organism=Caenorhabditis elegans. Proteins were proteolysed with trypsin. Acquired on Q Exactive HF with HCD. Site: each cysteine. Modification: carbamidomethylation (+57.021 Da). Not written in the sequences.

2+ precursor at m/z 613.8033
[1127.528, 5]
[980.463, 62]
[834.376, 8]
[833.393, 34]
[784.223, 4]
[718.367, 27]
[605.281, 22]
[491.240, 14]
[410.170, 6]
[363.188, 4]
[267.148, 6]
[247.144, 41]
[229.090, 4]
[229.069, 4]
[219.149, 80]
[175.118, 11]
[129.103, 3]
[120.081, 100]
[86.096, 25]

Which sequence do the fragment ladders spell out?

The 2+ precursor at m/z 613.8033 corresponds to a neutral mass of 1225.592 Da.

y-ion ladder, read starting at the C-terminus, from H2O plus a proton (19.018):
y1 175.118: +156.100 = R
y ion 491.240: +316.122 = a mass that would fit C(+57.02) + R
y ion 605.281: +114.041 = N
y ion 718.367: +113.086 = L/I
y ion 833.393: +115.026 = D
y ion 980.463: +147.070 = F
y ion 1127.528: +147.065 = F
Remainder from the last y ion to MH+: 99.07 = V

These singly charged ions give only part of the sequence: VFFDLN[316.122 Da]R. L = Leu or Ile.

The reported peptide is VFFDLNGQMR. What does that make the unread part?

The gap of 316.122 is GQM, calculated 316.121.
Its calculated mass is 1225.591 Da, and the precursor gives 1225.592.

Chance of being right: 99%
Assignments: 86.10 (imm(L/I)); 120.08 (imm(F)); 175.12 (y1); 219.15 (a2); 247.14 (b2); 410.17 (internal FFD); 491.24 (y4); 605.28 (y5); 718.37 (y6); 833.39 (y7); 980.46 (y8); 1127.53 (y9)